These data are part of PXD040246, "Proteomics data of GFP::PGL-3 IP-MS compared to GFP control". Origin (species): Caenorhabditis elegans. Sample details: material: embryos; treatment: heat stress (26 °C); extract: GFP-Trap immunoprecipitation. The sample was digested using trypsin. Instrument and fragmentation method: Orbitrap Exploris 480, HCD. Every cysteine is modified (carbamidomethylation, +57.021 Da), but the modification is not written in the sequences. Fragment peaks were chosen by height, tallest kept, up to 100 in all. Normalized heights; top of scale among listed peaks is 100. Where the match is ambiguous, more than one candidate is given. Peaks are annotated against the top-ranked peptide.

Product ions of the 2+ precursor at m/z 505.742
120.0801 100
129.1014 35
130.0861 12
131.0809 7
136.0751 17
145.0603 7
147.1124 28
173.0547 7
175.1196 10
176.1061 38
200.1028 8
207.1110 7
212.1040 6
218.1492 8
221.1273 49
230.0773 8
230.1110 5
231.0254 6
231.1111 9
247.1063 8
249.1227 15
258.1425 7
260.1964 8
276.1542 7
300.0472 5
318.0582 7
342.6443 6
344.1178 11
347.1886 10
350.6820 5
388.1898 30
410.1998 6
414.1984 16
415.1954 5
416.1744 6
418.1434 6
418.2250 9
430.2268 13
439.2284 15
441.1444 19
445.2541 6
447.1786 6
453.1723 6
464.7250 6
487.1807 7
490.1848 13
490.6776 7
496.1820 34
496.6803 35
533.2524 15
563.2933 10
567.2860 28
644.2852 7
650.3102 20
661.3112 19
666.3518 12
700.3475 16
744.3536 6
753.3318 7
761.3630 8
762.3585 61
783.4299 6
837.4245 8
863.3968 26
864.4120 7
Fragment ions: 147.11 [y1]; 276.15 [y2]; 347.19 [y3]; 418.23 [y4]; 533.25 [y5]; 661.31 [y6]; 762.36 [y7]; 863.40 [y8]; 249.12 [b2]; 129.10 [y1-H2O]; 130.09 [y1-NH3]; 258.14 [y2-H2O]; 644.29 [y6-NH3]; 744.35 [y7-H2O]; 231.11 [b2-H2O]; 221.13 [a2]; 416.17 [internal TQDA]; 120.08 [imm(F)]
First choice: FTTQDAAEK
Posterior probability: 0.99
PTMs: none | Calculated monoisotopic mass: 1009.4716 Da | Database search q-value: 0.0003 | Protein: RRM domain-containing protein (hrpf-2, Q8MXR2) | Location: 207-215 | Taxon: Caenorhabditis elegans | Observed mass: 1009.469 Da | Order taken from the database: none